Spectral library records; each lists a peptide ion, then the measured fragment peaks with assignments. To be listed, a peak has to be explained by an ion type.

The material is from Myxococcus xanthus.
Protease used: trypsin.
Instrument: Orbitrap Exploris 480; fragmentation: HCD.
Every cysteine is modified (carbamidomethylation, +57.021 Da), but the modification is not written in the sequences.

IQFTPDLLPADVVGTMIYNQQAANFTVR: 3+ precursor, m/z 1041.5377
BEGIN PEAKS
• 284.12; 30 <int PAD>
• 326.17; 13 <int PDL>
• 375.23; 33 <y_3>
• 389.22; 22 <b_3>
• 439.26; 10 <int PDLL>
• 472.25; 10 <b_4-H2O>
• 490.27; 34 <b_4>
• 522.30; 27 <y_4>
• 636.35; 27 <y_5>
• 707.38; 56 <y_6>
• 778.42; 54 <y_7>
• 797.42; 12 <b_7-H2O>
• 815.43; 26 <b_7>
• 906.49; 48 <y_8>
• 910.50; 22 <b_8-H2O>
• 928.51; 73 <b_8>
• 1034.55; 34 <y_9>
• 1148.59; 55 <y_10>
• 1211.63; 10 <b_11>
• 1310.71; 24 <b_12>
• 1311.64; 100 <y_11>
• 1407.72; 13 <y_12-NH3>
• 1424.74; 39 <y_12>
• 1555.76; 14 <y_13>
• 1713.85; 19 <y_15>
• 1714.85; 24 <y_15 iso1>
END PEAKS
Confidence in the match: very high

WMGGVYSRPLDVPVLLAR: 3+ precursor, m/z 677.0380
BEGIN PEAKS
• 290.13; 20 <a_2>
• 318.13; 5 <b_2>
• 334.73; 6 <y_6++>
• 425.24; 2 <int PLDV>
• 472.33; 2 <y_4>
• 668.42; 12 <y_12++>
• 671.37; 11 <prec-NH3+++>
• 749.94; 14 <y_13++>
• 767.52; 10 <y_7>
• 799.48; 5 <y_14++>
• 827.98; 14 <y_15++>
• 856.50; 100 <y_16++>
• 882.54; 4 <y_8>
• 922.02; 37 <y_17++>
• 1092.67; 5 <y_10>
• 1245.57; 2 <b_11-NH3>
END PEAKS
Confidence in the match: very high